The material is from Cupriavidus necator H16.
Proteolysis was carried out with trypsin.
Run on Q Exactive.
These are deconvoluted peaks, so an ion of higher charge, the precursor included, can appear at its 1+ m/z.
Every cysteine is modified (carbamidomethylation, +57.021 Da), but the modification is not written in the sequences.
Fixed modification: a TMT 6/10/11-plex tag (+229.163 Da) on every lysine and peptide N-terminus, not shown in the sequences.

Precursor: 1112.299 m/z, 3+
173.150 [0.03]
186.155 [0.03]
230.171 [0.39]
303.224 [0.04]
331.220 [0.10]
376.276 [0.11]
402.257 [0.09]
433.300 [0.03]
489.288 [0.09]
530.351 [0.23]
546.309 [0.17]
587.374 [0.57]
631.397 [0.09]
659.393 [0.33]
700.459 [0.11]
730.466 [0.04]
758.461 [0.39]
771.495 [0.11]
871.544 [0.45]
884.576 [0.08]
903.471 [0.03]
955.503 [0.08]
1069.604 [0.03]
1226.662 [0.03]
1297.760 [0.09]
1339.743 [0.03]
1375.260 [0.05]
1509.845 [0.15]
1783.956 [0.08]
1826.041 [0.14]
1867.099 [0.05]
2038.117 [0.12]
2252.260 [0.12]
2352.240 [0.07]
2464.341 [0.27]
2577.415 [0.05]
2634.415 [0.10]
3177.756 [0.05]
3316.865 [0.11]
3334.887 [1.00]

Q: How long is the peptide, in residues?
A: It contains 27 residues.

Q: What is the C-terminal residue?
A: Lysine, i.e. K.

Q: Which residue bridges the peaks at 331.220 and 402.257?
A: For a gap of 71.037, the match is alanine (A), with residue mass 71.037.

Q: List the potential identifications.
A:
1. TASGIVIPDNAAEKPDQGEVLAIGPGK	99%

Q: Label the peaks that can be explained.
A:
ion	m/z
tag ion	230.171
a1	303.224
b1	331.220
y1	376.276
b2	402.257
y2	433.300
b3	489.288
y3	530.351
b4	546.309
y4	587.374
a5	631.397
b5	659.393
y5	700.459
a6	730.466
b6	758.461
y6	771.495
b7	871.544
y7	884.576
y17(2+)	1069.604
y11	1297.760
b12	1339.743
y13	1509.845
b14	1826.041
y14	1867.099
b16	2038.117
y18	2252.260
b19	2352.240
y20	2464.341
y21	2577.415
precursor	3334.887

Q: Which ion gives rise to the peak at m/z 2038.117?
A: The m/z 2038.117 peak is b16, meaning the first 16 residues (TASGIVIPDNAAEKPD), charge 1+.